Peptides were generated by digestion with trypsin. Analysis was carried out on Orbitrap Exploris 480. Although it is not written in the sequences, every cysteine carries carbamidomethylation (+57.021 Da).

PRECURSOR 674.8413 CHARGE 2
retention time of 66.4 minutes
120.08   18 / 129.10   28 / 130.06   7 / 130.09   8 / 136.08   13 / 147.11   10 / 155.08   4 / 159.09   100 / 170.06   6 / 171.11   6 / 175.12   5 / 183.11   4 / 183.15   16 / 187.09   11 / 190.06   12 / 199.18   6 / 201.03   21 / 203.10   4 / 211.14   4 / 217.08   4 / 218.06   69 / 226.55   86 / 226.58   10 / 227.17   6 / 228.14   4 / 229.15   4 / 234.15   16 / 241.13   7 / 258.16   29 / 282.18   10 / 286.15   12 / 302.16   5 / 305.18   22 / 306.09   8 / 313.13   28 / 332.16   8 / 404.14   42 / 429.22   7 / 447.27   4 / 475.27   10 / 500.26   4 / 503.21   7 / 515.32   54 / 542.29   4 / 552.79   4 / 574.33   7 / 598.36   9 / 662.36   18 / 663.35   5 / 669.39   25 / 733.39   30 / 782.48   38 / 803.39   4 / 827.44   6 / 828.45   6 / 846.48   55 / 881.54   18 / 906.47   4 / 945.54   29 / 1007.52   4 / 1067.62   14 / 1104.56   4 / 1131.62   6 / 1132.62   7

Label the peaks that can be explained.
147.11: y1 +K; 234.15: y2 +S; 305.18: y3 +A; 515.32: y5 +PI; 662.36: y6 +M[Oxidation]; 733.39: y7 +A; 846.48: y8 +L; 945.54: y9 +V; 1131.62: y10 +W; 218.06: b2 +GC; 404.14: b3 +W; 503.21: b4 +V; 129.10: y1-H2O; 130.09: y1-NH3; 598.36: y6-CH4SO; 669.39: y7-CH4SO; 782.48: y8-CH4SO; 881.54: y9-CH4SO; 1067.62: y10-CH4SO; 190.06: a2; 183.15: int PI-CO; 211.14: int PI; 258.16: int WV-CO; 282.18: int PIA; 286.15: int WV; 332.16: int LAM[Oxidation]; 429.22: int LAM[Oxidation]P; 159.09: W immonium; 1132.62: y10 iso1

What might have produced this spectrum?
GCWVLAM[Oxidation]PIASK
How sure: 99%

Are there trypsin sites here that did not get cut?
No missed sites.

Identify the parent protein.
Carbohydrate ABC transporter substrate-binding protein, CUT1 family (Ferpe_1239, H9UCT4), residues 309 to 320.

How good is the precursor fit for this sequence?
Referenced to the computed m/z of 674.8412, the error is +0.1 ppm.